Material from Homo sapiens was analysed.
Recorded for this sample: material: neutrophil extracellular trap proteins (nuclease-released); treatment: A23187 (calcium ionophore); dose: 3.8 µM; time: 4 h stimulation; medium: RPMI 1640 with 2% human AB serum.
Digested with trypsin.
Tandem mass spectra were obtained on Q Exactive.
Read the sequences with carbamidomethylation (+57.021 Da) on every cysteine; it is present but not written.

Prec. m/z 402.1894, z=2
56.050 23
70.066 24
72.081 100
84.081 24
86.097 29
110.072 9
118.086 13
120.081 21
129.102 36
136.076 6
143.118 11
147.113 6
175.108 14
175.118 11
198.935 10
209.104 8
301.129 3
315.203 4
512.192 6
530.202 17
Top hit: AHSSM[Oxidation]VGV
P(correct): 99%
Mods: oxidation on M5
Calculated monoisotopic mass: 802.3643 Da
Precursor mass error: -0.1 ppm
Bond coverage: 4 of 7
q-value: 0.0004
Neutral mass: 802.364 Da
Specificity: one end was not made by the enzyme
Fragment assignments:
72.081  immonium V
530.202  b5
175.108  y2
118.086  y1
110.072  immonium H
209.104  b2
512.192  b5-H2O